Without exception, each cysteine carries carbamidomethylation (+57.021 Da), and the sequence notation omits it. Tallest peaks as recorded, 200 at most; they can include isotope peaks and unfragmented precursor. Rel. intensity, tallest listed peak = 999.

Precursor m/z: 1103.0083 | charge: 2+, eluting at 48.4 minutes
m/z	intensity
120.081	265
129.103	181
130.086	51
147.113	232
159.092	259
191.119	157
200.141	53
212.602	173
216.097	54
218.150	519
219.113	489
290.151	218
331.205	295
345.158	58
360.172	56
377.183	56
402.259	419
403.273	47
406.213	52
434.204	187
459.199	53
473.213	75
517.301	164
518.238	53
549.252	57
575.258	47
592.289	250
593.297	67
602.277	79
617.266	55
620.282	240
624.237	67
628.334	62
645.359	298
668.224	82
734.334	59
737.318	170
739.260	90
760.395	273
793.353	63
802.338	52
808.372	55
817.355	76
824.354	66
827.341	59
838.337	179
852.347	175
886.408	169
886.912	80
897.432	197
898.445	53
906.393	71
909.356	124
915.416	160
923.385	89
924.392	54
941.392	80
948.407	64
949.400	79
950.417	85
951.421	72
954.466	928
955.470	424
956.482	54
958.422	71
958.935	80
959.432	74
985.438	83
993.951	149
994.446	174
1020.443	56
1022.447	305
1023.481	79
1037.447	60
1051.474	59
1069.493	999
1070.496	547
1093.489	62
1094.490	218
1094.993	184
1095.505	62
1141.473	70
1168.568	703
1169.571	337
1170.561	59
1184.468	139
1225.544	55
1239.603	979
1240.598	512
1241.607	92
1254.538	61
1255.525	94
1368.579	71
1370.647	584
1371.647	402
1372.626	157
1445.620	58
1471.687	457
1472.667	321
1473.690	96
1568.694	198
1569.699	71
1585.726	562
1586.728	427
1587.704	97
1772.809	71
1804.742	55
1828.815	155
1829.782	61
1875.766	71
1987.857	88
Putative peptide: FAASGWNTMAVDGHDQDAIAK - confident, 99%
Formula: C95H141N27O32S
Error: +2.9 ppm
Explained intensity: 73%
Bonds covered: 17 of 20
Protein: Transketolase (tkt, Q57BF3)
Location: 206-226
Species: Brucella abortus
Precursor neutral mass: 2204.002 Da
Order taken from the database: F1-A2, D17-I19
Explained peaks:
- imm F, 120.081
- y1-H2O, 129.103
- y1-NH3, 130.086
- y1, 147.113
- imm W, 159.092
- a2, 191.119
- y2-H2O, 200.141
- NT internal, 216.097
- y2, 218.150
- b2, 219.113
- b3, 290.151
- b4, 377.183
- b5, 434.204
- GWNT internal, 459.199
- y5, 517.301
- a6, 592.289
- a6 M+1, 593.297
- b6-H2O, 602.277
- b6, 620.282
- y6-NH3, 628.334
- y6, 645.359
- b7, 734.334
- y7, 760.395
- y15(2+), 793.353
- b8-H2O, 817.355
- y16(2+), 886.408
- y16(2+) M+1, 886.912
- y8, 897.432
- y17-NH3(2+), 906.393
- b9-H2O, 948.407
- b9-NH3, 949.400
- y9, 954.466
- y9 M+1, 955.470
- y18(2+), 958.422
- b19-H2O(2+), 985.438
- y19(2+), 993.951
- y19(2+) M+1, 994.446
- b10-NH3, 1020.443
- b10, 1037.447
- y10-H2O, 1051.474
- y10, 1069.493
- y10 M+1, 1070.496
- precursor-NH3(2+), 1094.490
- precursor-NH3(2+) M+1, 1094.993
- y11, 1168.568
- y11 M+1, 1169.571
- y12, 1239.603
- y12 M+1, 1240.598
- y12 M+2, 1241.607
- y13, 1370.647
- y13 M+1, 1371.647
- b14, 1445.620
- y14, 1471.687
- y15-NH3, 1568.694
- y15-NH3 M+1, 1569.699
- y15, 1585.726
- y15 M+1, 1586.728
- y17, 1828.815
- b19, 1987.857

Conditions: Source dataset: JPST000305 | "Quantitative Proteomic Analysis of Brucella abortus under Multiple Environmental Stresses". The sample is from Brucella abortus. Sample conditions: strain: 104-M; material: cells. Digestion protease: trypsin. Recorded on Q Exactive.